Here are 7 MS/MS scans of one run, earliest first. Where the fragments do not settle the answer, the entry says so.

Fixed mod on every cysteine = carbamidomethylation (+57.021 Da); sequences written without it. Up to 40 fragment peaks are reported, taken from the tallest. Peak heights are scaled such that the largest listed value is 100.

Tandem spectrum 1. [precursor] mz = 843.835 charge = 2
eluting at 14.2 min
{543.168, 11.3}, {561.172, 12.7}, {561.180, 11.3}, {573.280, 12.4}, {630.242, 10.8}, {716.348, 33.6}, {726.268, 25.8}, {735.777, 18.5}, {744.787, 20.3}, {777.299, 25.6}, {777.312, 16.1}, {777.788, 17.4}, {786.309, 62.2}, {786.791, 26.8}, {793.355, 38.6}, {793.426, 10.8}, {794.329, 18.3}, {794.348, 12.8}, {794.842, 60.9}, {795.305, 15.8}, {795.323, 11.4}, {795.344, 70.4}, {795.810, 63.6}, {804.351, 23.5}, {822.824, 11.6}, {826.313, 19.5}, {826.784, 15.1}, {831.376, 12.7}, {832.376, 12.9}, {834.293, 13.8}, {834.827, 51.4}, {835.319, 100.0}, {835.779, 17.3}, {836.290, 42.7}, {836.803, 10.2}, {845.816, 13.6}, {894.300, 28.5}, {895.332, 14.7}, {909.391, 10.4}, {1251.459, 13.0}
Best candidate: DYTY[Phospho]RDYGHSSSR, probability 60%; DY[Phospho]TYRDYGHSSSR, probability 25%; other, probability 15%
Too few site-determining ions to place the modification firmly.
Observed mass: 1685.655 Da
What each peak is, assuming the first:
835.319	precursor-NH3(2+)
795.344	precursor-H3PO4(2+) iso1
786.309	y12(2+)
794.842	precursor-H3PO4(2+)
834.827	precursor-H2O(2+)
793.355	y7
894.300	b6
777.312	y12-H2O(2+)
1251.459	b9
573.280	y5

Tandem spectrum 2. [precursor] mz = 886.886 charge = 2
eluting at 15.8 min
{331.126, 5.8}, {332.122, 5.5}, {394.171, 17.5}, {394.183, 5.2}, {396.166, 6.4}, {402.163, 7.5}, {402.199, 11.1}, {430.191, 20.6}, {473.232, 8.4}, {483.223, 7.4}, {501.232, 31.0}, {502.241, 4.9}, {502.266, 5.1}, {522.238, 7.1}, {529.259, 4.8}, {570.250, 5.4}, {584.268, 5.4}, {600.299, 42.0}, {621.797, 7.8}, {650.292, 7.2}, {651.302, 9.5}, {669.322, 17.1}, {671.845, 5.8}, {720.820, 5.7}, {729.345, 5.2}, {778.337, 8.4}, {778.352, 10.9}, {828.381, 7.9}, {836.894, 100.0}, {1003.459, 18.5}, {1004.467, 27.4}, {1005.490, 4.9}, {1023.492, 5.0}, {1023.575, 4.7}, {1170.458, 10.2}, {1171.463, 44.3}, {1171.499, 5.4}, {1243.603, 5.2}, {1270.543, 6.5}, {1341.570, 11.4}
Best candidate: CLEVVS[Phospho]IYY[Phospho]TLPR, probability 60%; CLEVVS[Phospho]IYYT[Phospho]LPR, probability 15%; CLEVVS[Phospho]IY[Phospho]YTLPR, probability 10%; other, probability 15%
Too few site-determining ions to place the modification firmly.
Observed mass: 1771.757 Da
What each peak is, assuming the first:
729.345	y5
1005.490	y7
502.241	b4

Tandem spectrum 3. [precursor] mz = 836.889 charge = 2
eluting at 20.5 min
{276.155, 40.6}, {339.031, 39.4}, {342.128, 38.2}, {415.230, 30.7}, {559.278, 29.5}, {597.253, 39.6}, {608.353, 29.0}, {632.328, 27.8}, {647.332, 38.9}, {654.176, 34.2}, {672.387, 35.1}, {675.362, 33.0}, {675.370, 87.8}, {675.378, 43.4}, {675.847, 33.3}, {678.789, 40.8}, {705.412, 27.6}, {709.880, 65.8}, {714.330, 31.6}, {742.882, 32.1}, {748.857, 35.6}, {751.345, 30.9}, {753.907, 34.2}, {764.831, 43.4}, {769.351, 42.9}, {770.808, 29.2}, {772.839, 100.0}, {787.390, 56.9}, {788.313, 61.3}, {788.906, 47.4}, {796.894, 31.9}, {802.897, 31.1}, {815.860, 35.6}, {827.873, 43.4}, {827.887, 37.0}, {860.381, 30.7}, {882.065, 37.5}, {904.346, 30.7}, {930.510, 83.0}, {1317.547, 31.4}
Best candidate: KQTGSGPLGNS[Phospho]YVER, probability 55%; KQTGSGPLGNSY[Phospho]VER, probability 30%; other, probability 15%
Too few site-determining ions to place the modification firmly.
Observed mass: 1671.763 Da
What each peak is, assuming the first:
772.839	y14(2+)
827.887	precursor-H2O(2+)
415.230	b4
904.346	y7
559.278	b6

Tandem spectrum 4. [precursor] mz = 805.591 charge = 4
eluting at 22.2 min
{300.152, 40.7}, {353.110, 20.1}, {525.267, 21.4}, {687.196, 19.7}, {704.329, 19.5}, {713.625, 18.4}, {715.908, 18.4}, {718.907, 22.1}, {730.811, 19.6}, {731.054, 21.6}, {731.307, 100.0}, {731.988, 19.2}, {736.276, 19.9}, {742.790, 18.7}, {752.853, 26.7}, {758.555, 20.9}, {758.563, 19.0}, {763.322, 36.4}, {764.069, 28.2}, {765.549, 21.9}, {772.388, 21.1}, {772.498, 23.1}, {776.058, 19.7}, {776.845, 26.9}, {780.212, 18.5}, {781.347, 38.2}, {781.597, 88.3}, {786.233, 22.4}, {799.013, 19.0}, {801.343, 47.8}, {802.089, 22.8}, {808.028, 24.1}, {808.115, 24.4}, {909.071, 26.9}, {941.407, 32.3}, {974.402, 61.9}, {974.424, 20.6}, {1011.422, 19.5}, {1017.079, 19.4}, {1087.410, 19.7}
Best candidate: VAEPGAEATS[Phospho]STGEES[Phospho]GSEHPPAVPMHNKR, probability 10%; VAEPGAEATSS[Phospho]TGEES[Phospho]GSEHPPAVPMHNKR, probability 10%; VAEPGAEATSSTGEES[Phospho]GS[Phospho]EHPPAVPMHNKR, probability 5%; VAEPGAEATS[Phospho]STGEESGS[Phospho]EHPPAVPMHNKR, probability 5%; other, probability 70%
Too few site-determining ions to place the modification firmly.
Observed mass: 3218.335 Da
What each peak is, assuming the first:
801.343	precursor-NH3(4+)
300.152	b3
525.267	b6
1011.422	y18-NH3(2+)
1017.079	y28(3+)

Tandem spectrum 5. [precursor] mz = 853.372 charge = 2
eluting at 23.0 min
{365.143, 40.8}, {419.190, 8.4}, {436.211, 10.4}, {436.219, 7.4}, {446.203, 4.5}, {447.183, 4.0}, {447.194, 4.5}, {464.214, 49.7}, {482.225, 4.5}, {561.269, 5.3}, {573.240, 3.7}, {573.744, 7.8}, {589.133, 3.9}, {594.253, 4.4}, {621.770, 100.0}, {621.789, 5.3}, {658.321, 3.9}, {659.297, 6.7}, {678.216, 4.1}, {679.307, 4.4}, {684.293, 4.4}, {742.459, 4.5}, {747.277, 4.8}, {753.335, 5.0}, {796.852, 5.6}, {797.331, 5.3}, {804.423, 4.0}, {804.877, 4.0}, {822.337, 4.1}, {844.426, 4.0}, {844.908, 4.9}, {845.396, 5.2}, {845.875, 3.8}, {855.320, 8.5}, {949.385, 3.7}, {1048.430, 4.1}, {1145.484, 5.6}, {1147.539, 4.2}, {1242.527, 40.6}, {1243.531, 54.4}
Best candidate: SNYVPPPETY[Phospho]TTEK, probability 90%
Observed mass: 1704.729 Da
What each peak is:
621.770	y10(2+)
1243.531	y10 iso1
464.214	b4
365.143	b3
1242.527	y10
436.219	a4
1145.484	y9
561.269	b5
446.203	b4-H2O
822.337	y6
1048.430	y8
447.183	b4-NH3
658.321	b6
573.240	y9(2+)

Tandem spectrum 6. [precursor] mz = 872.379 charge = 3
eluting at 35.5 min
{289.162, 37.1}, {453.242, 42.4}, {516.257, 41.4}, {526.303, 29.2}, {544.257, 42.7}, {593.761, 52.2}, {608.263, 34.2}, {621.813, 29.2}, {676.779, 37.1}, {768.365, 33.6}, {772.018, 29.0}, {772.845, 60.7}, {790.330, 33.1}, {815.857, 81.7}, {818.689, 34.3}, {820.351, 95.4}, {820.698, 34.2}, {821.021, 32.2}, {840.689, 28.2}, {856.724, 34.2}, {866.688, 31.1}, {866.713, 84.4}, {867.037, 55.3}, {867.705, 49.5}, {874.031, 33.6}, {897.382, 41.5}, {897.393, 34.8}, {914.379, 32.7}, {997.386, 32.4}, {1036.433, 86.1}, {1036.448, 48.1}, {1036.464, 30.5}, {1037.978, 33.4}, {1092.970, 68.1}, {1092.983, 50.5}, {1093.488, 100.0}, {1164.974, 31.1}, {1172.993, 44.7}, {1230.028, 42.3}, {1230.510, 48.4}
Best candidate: GVNCIDYYSGGDKPY[Phospho]LISGADDR, probability 85%; other, probability 15%
Observed mass: 2614.115 Da
What each peak is:
1093.488	y19(2+) iso1
820.351	y21(3+)
1036.433	y18(2+)
815.857	y15(2+)
593.761	y10(2+)
1092.983	y19(2+)
1172.993	y20(2+)
544.257	b5
1230.028	y21(2+)
516.257	a5
897.393	y16(2+)
866.688	precursor-NH3(3+)

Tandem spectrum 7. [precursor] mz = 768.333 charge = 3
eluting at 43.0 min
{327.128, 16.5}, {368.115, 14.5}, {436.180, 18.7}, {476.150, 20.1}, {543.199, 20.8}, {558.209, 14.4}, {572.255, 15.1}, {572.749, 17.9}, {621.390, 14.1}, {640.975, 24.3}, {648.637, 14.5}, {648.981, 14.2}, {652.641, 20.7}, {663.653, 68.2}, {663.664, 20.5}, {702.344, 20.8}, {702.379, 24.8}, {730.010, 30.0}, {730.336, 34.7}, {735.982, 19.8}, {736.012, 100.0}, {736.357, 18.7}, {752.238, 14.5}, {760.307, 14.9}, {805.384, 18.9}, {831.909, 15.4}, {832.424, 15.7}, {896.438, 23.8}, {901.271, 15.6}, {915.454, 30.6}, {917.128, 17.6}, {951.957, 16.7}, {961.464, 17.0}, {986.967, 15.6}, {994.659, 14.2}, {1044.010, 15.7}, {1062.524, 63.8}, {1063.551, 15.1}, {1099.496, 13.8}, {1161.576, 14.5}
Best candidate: S[Phospho]ESQEEMLQVFNVETHTSK, probability 60%; SES[Phospho]QEEMLQVFNVETHTSK, probability 25%
Too few site-determining ions to place the modification firmly.
Observed mass: 2301.977 Da
What each peak is, assuming the first:
1062.524	y9
915.454	y8
896.438	y15(2+)
702.344	y6
543.199	b5-H3PO4
951.957	y16-NH3(2+)
901.271	b7
831.909	y14(2+)
1161.576	y10

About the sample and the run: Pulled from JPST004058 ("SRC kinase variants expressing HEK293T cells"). The analysed material came from Homo sapiens. Sample details: strain: HEK293T; material: cell lysate; extract: TiO2 phosphopeptide enrichment. The enzyme used for digestion was trypsin.